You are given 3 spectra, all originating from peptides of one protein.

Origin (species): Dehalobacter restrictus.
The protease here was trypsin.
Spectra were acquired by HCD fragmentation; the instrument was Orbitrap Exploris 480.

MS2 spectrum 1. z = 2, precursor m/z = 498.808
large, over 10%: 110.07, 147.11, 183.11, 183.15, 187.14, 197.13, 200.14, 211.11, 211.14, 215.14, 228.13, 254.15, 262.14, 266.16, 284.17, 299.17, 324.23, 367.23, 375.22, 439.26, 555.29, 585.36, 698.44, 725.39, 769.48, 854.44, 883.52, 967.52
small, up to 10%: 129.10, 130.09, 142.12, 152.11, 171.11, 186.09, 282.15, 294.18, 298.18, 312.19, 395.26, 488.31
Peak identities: 147.11: y(1) +K, 262.14: y(2) +D, 375.22: y(3) +I, 488.31: y(4) +L, 585.36: y(5) +P, 698.44: y(6) +L, 769.48: y(7) +A, 883.52: y(8) +N, 228.13: b(2) +LN, 299.17: b(3) +A, 129.10: y(1)-H2O, 130.09: y(1)-NH3, 211.11: b(2)-NH3, 282.15: b(3)-NH3, 200.14: a(2), 183.15: int(LP-CO), 186.09: int(NA), 211.14: int(LP), 324.23: int(LPL), 395.26: int(ALPL), 439.26: int(PLID)
Best hit: LNALPLIDK
Confidence: 0.99
Could also be: nothing close

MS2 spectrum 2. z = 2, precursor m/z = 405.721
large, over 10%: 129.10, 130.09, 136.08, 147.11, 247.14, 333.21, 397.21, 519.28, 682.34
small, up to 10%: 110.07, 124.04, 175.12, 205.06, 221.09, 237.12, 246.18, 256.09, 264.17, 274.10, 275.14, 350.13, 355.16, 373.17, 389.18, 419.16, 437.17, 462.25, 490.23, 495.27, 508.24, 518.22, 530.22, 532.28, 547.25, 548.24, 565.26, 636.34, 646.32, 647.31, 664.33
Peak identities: 147.11: y(1) +K, 246.18: y(2) +V, 333.21: y(3) +S, 462.25: y(4) +E, 519.28: y(5) +G, 682.34: y(6) +Y, 565.26: b(5), 664.33: b(6) +V, 129.10: y(1)-H2O, 130.09: y(1)-NH3, 275.14: b(2)-NH3, 547.25: b(5)-H2O, 548.24: b(5)-NH3, 646.32: b(6)-H2O, 647.31: b(6)-NH3, 264.17: a(2), 636.34: a(6), 397.21: precursor-NH3^2, 221.09: int(YG), 256.09: int(GES-H2O), 274.10: int(GES), 350.13: int(YGE), 373.17: int(GESV), 437.17: int(YGES), 136.08: immonium Y
Best hit: KYGESVK
Confidence: 0.99
Could also be: nothing close

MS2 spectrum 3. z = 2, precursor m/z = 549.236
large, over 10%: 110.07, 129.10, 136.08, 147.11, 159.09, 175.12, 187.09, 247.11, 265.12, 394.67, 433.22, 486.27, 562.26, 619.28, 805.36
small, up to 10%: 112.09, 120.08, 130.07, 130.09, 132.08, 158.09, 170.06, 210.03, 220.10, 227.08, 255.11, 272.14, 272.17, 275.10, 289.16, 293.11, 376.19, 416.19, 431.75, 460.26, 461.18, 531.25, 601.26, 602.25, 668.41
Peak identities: 175.12: y(1) +R, 289.16: y(2) +N, 376.19: y(3) +S, 433.22: y(4) +G, 562.26: y(5) +E, 619.28: y(6) +G, 805.36: y(7) +W, 293.11: b(2) +EY, 158.09: y(1)-NH3, 272.14: y(2)-NH3, 416.19: y(4)-NH3, 602.25: y(6)-NH3, 394.67: y(7)-NH3^2, 275.10: b(2)-H2O, 461.18: b(3)-H2O, 265.12: a(2), 112.09: immonium R-NH3, 136.08: immonium Y, 159.09: immonium W
Best hit: EYWGEGSNR
Confidence: 0.99
Could also be: nothing close

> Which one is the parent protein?
IMP dehydrogenase (GQ588_07960, A0A857DIY5).

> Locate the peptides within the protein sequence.
LNALPLIDK (194-202), KYGESVK (280-286), EYWGEGSNR (404-412).

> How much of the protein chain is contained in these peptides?
Out of 500 residues, 25; that is 5%.